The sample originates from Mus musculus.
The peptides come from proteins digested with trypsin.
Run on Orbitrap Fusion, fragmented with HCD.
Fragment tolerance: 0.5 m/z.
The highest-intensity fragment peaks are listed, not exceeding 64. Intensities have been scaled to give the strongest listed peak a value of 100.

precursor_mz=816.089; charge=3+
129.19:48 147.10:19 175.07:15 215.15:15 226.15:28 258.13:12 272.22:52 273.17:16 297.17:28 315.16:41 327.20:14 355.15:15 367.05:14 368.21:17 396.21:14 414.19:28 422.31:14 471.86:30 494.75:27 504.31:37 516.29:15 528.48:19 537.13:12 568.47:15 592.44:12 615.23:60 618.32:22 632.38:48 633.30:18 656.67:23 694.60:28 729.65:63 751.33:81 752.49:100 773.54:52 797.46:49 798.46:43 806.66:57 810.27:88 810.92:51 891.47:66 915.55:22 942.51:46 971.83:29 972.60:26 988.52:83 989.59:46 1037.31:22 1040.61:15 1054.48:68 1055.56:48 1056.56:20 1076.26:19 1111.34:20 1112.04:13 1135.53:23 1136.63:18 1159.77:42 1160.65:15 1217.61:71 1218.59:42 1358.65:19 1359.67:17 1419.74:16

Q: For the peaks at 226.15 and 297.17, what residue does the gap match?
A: For a gap of 71.02, the match is alanine (A), with residue mass 71.04.

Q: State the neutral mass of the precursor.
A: 2445.245 Da, which is the difference m/z − 1.00728 multiplied by 3.

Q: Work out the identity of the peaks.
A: y1 +K = 147.10, y4 +HGY = 504.31, y8 = 891.47, y9 +P = 988.52, y9^2 = 494.75, y10 +F = 1135.53, y10^2 = 568.47, y11^2 +Q = 632.38, y20^2 = 1111.34, y21^2 +P = 1159.77, y21^3 = 773.54, b2 +KP = 226.15, b3 +A = 297.17, b6 +GYT = 618.32, b9 +PQV = 942.51, b9^2 = 471.86, b10^2 +I = 528.48, b11^2 +Q = 592.44, b12^2 +Q = 656.67, b19^2 = 1040.61, y1-H2O = 129.19, b8^2 or y11^3 = 422.31, p-H2O^3 = 810.27, y9 iso1 = 989.59, y10 iso1 = 1136.63

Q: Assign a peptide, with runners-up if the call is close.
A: KPAGYTPQVIQQFPSKGDHGYK 99%